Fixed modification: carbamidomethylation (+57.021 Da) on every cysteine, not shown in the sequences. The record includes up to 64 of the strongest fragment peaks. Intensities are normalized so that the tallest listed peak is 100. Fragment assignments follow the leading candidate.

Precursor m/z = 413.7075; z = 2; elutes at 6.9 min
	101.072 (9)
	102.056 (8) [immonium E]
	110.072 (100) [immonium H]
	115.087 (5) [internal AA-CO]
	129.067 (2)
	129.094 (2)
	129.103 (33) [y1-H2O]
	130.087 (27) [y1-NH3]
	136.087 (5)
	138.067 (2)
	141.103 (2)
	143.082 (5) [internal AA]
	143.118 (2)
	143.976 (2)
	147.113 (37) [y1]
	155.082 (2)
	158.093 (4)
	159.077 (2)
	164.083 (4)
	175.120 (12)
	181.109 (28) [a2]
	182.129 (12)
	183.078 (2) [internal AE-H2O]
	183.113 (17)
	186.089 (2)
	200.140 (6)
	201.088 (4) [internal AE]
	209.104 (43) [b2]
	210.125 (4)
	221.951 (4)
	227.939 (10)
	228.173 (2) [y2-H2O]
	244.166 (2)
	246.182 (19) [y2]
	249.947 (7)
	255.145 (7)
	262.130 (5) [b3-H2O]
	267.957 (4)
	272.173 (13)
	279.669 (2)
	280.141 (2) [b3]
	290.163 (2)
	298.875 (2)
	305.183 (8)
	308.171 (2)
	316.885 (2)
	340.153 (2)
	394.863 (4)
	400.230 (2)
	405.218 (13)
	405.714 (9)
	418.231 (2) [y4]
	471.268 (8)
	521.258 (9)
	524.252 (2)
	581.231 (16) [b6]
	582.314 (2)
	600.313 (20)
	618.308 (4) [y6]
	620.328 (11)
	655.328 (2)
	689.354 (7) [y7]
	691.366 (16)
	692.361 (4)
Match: HAAEGDVK [0.99]
Modifications: none | Elemental formula: C34H55N11O13 | Theoretical neutral mass: 825.3981 Da | Precursor mass error: +2.9 ppm | Matched intensity: 57% | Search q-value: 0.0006 | From protein: Uncharacterized protein (D9Q98_005240, A0A9D4YWX8) | Protein's organism: Chlorella vulgaris | Measured neutral mass: 825.400 Da

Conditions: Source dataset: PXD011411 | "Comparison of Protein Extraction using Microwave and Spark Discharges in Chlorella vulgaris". Source organism: Chlorella vulgaris. Experimental condition: material: whole cells; treatment: spark discharge; extract: pellet; time: directly processed. Protein digestion was performed with trypsin. Instrument used: Q Exactive. Fragmentation used: HCD.